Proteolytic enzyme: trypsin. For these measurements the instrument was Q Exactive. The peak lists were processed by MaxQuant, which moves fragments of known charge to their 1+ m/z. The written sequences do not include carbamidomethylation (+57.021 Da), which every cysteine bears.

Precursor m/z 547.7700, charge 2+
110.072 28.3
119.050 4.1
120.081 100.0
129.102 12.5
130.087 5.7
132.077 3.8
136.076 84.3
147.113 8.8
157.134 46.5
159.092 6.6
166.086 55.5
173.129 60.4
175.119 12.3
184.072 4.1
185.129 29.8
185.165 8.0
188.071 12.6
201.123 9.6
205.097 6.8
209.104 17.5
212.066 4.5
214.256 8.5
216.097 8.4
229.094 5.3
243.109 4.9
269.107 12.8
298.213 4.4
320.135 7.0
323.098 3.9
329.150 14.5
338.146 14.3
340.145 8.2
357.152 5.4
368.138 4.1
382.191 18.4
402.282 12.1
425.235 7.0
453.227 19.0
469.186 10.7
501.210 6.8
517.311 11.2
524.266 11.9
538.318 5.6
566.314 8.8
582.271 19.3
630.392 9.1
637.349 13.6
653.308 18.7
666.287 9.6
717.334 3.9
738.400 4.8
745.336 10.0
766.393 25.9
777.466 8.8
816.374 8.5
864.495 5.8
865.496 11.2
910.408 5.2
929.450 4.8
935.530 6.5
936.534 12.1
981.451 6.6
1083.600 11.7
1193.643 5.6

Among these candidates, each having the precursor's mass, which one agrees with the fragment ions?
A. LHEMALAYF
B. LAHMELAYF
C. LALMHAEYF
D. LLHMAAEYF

Candidate C: LALMHAEYF. Number of matched b and y ions: 6 for A, 9 for B, 11 for C and 7 for D.

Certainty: 99%
Ions assigned:
166.086	y1
329.150	y2
666.287	y5
910.408	y7
981.451	y8
185.129	b2
298.213	b3
566.314	b5
637.349	b6
766.393	b7
929.450	b8
157.134	a2
538.318	a5
738.400	a7
209.104	internal-HA
269.107	internal-MH
320.135	internal-HAE-H2O
338.146	internal-HAE
340.145	internal-MHA
382.191	internal-LMH
453.227	internal-ALMH
469.186	internal-MHAE
501.210	internal-HAEY
110.072	immonium H
120.081	immonium F
136.076	immonium Y